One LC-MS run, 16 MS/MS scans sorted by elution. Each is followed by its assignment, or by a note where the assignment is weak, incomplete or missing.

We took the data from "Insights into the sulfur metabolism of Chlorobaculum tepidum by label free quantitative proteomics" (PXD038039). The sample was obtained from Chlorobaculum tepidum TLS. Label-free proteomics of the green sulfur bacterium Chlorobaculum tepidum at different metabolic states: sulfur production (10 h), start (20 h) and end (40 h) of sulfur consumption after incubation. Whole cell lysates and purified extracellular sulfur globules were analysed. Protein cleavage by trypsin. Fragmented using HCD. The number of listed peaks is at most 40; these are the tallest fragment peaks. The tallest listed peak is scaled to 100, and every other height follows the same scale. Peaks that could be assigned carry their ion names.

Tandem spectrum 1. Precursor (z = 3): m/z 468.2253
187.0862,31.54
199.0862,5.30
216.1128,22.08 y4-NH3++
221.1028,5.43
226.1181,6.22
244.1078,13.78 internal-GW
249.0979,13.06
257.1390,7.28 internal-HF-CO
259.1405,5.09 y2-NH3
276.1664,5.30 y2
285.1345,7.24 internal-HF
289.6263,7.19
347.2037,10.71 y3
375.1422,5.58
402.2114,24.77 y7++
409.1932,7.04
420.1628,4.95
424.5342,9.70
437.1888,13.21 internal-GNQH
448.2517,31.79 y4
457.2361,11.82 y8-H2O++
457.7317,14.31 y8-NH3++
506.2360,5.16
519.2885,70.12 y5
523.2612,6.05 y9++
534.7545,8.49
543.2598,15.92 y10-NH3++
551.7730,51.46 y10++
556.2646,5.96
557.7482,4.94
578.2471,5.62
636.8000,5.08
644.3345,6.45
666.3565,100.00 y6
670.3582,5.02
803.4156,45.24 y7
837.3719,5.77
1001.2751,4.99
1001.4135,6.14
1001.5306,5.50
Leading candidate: GGWGNQHFATATR
Chance of being right: 99%
PTMs: none
Theoretical neutral mass: 1401.6538 Da
Source protein: GTPase Obg (obg, Q8KAF0)
Location: 123-135

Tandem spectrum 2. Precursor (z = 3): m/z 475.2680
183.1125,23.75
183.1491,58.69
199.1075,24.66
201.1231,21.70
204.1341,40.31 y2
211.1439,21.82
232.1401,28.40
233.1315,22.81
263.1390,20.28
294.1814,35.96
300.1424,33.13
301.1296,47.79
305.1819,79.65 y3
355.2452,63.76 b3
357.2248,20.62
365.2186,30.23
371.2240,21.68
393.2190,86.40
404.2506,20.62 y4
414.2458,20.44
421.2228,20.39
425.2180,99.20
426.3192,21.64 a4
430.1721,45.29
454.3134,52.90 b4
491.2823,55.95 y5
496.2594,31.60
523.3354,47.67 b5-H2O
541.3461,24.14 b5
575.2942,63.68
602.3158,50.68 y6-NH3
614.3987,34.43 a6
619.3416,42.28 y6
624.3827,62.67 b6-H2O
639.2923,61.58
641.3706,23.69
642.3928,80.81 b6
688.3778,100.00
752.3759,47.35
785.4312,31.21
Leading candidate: RVVVSTYQSVTGK
Chance of being right: 99%
PTMs: none
Theoretical neutral mass: 1422.7831 Da
Source protein: Aspartate-semialdehyde dehydrogenase (asd, Q8KB62)
Location: 156-168

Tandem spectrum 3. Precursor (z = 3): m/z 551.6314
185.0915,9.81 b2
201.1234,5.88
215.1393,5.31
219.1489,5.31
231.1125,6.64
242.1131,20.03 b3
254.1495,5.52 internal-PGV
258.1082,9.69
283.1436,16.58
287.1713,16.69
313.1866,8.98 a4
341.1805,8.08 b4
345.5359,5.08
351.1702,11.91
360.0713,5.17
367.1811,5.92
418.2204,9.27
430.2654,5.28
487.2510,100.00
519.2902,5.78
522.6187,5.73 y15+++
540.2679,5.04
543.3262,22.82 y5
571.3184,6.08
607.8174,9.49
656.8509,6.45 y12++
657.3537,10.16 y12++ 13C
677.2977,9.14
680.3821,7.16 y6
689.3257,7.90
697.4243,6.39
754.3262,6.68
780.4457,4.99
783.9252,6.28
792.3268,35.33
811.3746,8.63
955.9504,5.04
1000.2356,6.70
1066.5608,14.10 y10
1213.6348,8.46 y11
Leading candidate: SPGVVFSEAVHPNGKK
Chance of being right: 90%
PTMs: none
Theoretical neutral mass: 1651.8682 Da
Source protein: DNA-directed RNA polymerase subunit beta (rpoB, Q8KG15)
Location: 154-169

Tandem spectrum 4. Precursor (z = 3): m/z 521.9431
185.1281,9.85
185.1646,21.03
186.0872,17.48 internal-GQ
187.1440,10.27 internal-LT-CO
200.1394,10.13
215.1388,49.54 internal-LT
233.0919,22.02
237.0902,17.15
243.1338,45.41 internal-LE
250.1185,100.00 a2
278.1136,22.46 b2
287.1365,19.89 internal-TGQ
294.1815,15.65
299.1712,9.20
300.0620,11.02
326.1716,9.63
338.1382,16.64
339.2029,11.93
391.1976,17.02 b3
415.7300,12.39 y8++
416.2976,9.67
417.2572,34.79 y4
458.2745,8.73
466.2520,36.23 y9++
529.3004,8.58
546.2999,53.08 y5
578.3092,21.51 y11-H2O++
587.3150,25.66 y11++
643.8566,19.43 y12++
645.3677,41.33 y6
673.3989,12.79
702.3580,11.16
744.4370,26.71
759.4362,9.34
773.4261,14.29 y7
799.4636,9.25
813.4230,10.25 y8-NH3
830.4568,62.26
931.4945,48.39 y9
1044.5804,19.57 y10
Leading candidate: NYLELTGQVEGGRK
Chance of being right: 99%
PTMs: none
Theoretical neutral mass: 1562.8053 Da
Source protein: site-specific DNA-methyltransferase (adenine-specific) (mod, Q8KDY6)
Location: 148-161

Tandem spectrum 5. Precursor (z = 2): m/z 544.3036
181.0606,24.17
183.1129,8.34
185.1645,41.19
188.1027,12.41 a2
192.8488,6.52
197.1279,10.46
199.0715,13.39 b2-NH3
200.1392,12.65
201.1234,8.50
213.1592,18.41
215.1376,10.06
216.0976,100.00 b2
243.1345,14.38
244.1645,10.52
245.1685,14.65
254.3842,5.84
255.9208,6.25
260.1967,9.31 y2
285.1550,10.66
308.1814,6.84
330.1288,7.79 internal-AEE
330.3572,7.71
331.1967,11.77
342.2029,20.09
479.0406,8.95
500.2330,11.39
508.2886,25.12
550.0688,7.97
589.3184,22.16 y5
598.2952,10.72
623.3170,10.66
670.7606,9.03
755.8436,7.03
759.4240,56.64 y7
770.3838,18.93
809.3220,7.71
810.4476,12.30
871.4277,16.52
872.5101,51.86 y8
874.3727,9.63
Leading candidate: SQIGIAEELK
Chance of being right: 90%
PTMs: none
Theoretical neutral mass: 1086.5921 Da
Source protein: Metal-binding protein (CT1336, Q8KCS7)
Location: 107-116
Probable second peptide in the scan: NTTFDLGYR (2+, m/z 543.77): 508.2886: y4 | 623.3170: y5 | 770.3838: y6 | 871.4277: y7

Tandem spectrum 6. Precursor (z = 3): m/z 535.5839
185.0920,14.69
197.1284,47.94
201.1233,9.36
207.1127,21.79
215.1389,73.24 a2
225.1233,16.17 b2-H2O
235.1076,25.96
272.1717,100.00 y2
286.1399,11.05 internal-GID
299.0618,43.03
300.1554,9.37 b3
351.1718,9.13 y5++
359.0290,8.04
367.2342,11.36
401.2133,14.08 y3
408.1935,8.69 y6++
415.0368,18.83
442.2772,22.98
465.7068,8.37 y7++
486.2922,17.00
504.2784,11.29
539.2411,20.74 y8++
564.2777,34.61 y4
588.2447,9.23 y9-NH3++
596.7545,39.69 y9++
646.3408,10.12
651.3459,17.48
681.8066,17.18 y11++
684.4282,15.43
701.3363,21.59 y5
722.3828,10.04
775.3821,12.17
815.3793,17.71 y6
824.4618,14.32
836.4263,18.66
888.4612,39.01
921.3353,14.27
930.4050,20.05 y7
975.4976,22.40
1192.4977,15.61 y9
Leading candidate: EIGIDFDNHYEPR
Chance of being right: 99%
PTMs: none
Theoretical neutral mass: 1603.7267 Da
Source protein: DNA topoisomerase 1 (topA, Q8KGB3)
Location: 51-63
Probable second peptide in the scan: SFNAFITDR (2+, m/z 535.77): 235.1076: b2 | 504.2784: y4 | 651.3459: y5 | 722.3828: y6 | 836.4263: y7

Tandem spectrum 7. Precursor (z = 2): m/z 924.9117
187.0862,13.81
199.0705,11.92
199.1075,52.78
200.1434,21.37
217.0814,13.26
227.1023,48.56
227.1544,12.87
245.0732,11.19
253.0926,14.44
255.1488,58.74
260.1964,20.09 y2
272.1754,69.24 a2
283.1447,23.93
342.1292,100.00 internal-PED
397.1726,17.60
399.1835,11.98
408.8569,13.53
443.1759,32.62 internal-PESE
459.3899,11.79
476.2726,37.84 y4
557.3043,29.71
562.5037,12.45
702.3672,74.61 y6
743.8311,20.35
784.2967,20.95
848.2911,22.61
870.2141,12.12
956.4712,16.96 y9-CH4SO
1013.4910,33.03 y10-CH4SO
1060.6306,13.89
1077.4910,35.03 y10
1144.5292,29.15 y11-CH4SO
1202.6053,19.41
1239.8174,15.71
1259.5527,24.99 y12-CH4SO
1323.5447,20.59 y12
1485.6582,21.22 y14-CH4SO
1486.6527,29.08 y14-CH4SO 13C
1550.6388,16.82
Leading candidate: WLPEDMGGNM(+15.99)PESEIK
Chance of being right: 90%
PTMs: oxidation on M10
Theoretical neutral mass: 1847.8070 Da
Source protein: Glutamate--tRNA ligase (gltX, Q9F724)
Location: 136-151

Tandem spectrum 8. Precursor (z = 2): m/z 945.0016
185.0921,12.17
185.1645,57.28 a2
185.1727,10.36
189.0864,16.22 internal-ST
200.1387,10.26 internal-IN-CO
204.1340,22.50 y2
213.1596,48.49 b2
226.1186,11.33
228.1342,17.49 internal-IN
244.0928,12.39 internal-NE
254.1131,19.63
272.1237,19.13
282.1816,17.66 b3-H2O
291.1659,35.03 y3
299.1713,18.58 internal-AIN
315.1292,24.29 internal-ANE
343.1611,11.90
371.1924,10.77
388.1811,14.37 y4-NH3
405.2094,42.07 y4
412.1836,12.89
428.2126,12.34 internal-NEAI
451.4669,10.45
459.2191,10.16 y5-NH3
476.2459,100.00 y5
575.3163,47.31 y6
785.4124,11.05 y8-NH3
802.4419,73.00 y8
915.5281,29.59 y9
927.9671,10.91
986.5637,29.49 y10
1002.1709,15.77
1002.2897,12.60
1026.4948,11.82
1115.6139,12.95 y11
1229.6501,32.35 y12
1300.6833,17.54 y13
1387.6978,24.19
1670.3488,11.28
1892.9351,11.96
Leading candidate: VLSTTSANEAINIVANSGK
Chance of being right: 99%
PTMs: none
Theoretical neutral mass: 1887.9902 Da
Source protein: histidine kinase (CT0531, Q8KF01)
Location: 603-621

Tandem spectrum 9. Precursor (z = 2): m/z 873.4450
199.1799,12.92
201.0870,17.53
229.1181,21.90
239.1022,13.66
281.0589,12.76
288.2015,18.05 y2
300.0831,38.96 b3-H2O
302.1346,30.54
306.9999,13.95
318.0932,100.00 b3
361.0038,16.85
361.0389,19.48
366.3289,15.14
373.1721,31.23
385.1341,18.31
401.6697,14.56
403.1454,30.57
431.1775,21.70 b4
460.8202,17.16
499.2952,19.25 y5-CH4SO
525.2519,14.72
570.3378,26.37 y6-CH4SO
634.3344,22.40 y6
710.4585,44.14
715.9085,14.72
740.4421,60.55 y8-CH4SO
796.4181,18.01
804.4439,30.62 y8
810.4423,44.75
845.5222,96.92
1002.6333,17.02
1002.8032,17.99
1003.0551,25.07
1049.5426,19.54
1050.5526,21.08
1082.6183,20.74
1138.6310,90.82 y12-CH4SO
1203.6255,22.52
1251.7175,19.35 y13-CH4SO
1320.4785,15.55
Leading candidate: DSDLIGNNIAVAGAM(+15.99)LR
Chance of being right: 90%
PTMs: oxidation on M15
Theoretical neutral mass: 1744.8778 Da
Source protein: PNPLA domain-containing protein (CT1556, Q8KC70)
Location: 767-783

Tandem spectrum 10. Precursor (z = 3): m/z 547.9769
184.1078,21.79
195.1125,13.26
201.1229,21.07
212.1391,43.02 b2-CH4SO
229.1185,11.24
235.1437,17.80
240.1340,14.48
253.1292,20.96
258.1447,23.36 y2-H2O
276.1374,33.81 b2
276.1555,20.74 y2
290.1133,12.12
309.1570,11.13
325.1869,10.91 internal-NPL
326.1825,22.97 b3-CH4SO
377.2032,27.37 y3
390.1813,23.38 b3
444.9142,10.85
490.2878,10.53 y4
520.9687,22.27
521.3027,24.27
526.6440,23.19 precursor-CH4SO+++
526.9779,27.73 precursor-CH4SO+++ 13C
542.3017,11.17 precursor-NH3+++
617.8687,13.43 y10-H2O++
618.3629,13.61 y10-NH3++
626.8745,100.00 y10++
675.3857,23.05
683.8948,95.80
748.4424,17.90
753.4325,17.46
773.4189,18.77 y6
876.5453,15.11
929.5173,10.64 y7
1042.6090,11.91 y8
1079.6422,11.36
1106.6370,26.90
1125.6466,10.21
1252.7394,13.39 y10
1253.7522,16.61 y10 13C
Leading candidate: M(+15.99)KNPLLRPWLTEK
Chance of being right: 99%
PTMs: oxidation on M1
Theoretical neutral mass: 1640.9072 Da
Source protein: Large ribosomal subunit protein uL23 (rplW, Q8KAH4)
Location: 1-13

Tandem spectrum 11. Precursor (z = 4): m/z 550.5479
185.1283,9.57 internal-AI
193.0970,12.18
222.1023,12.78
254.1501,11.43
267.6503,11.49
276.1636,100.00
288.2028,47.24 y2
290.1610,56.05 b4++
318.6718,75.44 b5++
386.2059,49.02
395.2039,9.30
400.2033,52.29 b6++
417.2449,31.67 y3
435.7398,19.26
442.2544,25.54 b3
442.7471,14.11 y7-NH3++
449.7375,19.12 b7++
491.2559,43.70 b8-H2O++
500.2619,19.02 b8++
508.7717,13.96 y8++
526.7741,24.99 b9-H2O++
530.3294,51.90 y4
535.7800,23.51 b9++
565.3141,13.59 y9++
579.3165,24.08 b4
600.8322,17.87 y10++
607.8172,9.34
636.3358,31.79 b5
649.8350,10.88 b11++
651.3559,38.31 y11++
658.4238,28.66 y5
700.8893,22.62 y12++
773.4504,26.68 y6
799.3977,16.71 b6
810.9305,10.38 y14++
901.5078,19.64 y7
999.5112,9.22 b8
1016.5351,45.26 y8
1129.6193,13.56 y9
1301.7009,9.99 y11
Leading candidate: RVWHGYVTAIDQDKIELR
Chance of being right: 99%
PTMs: none
Theoretical neutral mass: 2198.1596 Da
Source protein: Uncharacterized protein (CT1445, Q8KCH6)
Location: 32-49

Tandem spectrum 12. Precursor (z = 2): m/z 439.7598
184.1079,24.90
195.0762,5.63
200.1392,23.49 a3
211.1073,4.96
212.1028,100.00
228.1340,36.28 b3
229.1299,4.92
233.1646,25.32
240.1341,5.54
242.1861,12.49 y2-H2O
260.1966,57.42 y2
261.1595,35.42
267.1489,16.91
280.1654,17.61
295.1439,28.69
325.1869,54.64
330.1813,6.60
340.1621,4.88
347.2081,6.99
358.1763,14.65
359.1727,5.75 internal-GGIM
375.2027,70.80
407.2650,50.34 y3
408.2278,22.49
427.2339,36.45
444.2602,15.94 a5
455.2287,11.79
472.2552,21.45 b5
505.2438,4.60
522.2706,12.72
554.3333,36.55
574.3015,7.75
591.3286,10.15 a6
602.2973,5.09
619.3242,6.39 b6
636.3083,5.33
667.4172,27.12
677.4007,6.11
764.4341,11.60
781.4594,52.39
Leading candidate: IGGIMFLK
Chance of being right: 70%

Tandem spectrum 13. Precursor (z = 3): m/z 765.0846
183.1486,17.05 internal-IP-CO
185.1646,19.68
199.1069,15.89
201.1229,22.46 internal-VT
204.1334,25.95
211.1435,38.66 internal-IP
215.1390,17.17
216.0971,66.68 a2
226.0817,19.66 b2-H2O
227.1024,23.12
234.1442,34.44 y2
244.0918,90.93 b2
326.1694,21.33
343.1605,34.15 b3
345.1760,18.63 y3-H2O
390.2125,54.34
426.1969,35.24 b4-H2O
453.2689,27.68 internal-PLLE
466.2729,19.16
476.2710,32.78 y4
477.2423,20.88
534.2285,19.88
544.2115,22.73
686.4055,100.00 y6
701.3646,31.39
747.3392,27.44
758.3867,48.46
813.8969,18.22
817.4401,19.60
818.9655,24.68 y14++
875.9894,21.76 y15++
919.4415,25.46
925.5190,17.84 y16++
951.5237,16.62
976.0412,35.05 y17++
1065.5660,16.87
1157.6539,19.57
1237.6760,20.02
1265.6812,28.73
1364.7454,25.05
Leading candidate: NEVTVNPVRDEQLIPLLESK
Chance of being right: 90%
PTMs: none
Theoretical neutral mass: 2292.2325 Da
Source protein: ATP-dependent zinc metalloprotease FtsH (ftsH-1, Q8KG41)
Location: 111-130

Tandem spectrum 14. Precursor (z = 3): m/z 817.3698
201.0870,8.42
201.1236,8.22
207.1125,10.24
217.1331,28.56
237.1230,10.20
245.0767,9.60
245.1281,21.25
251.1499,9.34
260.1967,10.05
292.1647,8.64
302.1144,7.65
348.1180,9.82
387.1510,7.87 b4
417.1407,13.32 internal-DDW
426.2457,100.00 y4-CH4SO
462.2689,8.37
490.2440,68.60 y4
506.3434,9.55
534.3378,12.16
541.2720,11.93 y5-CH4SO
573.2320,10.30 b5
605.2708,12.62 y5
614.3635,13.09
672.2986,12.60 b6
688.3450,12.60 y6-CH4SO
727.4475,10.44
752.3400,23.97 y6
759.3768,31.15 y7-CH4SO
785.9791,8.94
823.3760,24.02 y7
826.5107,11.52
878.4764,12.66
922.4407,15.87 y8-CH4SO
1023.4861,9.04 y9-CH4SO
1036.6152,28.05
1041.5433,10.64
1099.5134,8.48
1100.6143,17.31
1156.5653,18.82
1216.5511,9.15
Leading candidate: GVDDWVYKEAAETYAFDPAM(+15.99)R
Chance of being right: 90%
PTMs: oxidation on M20
Theoretical neutral mass: 2449.0896 Da
Source protein: magnesium chelatase (CT1955, H2VFJ5)
Location: 1222-1242

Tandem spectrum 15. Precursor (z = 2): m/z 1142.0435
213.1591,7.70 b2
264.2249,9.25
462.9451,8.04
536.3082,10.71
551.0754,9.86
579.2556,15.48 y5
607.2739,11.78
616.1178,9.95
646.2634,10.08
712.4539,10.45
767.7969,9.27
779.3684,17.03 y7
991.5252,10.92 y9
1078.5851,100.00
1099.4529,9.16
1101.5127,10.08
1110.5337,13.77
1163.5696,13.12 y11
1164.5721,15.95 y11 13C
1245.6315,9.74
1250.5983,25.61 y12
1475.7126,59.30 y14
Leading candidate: VLGFEDM(+15.99)PQSGDVLTVMASDR
Chance of being right: 90%
PTMs: oxidation on M7
Theoretical neutral mass: 2282.0559 Da
Source protein: Translation initiation factor IF-2 (infB, Q8KFT1)
Location: 653-673

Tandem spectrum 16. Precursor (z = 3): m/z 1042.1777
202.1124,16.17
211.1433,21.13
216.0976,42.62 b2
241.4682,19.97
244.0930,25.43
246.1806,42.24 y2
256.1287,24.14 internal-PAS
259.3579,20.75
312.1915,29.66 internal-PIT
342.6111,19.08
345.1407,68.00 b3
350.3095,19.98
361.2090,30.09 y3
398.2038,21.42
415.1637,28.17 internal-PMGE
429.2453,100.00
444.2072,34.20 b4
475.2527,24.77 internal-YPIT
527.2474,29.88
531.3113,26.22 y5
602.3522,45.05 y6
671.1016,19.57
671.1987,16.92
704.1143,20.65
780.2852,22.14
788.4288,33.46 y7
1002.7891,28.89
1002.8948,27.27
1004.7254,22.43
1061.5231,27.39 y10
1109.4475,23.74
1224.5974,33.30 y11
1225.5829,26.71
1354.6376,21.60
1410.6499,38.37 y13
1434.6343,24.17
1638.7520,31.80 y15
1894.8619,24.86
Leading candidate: TNEVISIYPITPASPMGEYSDAWAAVDVK
Chance of being right: 90%
PTMs: none
Theoretical neutral mass: 3123.5111 Da
Source protein: Pyruvate flavodoxin/ferrodoxin oxidoreductase (nifJ, Q8KC02)
Location: 21-49